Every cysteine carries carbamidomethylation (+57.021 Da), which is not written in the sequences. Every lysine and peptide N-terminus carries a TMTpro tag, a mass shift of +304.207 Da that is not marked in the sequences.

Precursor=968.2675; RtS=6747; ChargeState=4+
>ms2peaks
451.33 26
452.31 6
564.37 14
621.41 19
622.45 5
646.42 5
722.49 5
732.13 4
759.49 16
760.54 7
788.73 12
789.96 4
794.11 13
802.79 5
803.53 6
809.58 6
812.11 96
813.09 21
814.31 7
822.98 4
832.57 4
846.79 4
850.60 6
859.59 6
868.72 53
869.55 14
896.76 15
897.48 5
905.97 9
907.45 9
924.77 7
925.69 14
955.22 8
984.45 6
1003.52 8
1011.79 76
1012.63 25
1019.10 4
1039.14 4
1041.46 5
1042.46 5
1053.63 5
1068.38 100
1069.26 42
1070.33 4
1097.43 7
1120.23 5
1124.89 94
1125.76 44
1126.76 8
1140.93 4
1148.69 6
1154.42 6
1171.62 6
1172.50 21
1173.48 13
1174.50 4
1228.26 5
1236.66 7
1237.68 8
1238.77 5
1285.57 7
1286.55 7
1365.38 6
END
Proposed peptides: {"VLELPYQGEELSM(ox)VILLPDDIEDESTGLK": 0.90}
Modified residues: oxidation on M13 | Matched intensity: 56% | Cleavages seen: 13 of 28 | Protein: Leukocyte elastase inhibitor (SERPINB1, P30740) | Species: Homo sapiens | Observed mass: 3869.041 Da
Assigned peaks:
* 451.33 = y(1)
* 564.37 = y(2)
* 621.41 = y(3)
* 722.49 = y(4)
* 809.58 = y(5)
* 1053.63 = y(7)
* 812.11 = y(12)^2+
* 868.72 = y(13)^2+
* 646.42 = b(3)
* 759.49 = b(4)
* 788.73 = b(11)^2+
* 955.22 = b(14)^2+
* 1011.79 = b(15)^2+
* 1068.38 = b(16)^2+
* 1124.89 = b(17)^2+
* 452.31 = y(1) iso1
* 622.45 = y(3) iso1
* 760.54 = b(4) iso1

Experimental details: Organism(s): Homo sapiens. Conditions of this sample: material: retina (macular punch inferior to fovea); mixed in multiplex: post-mortem interval 12 h and 18 h, 7 donors; fraction: high pH fraction 25% acetonitrile. The proteins were cleaved with trypsin. Measured on Orbitrap Eclipse (CID). Expect fragment mass errors of up to 0.5 m/z.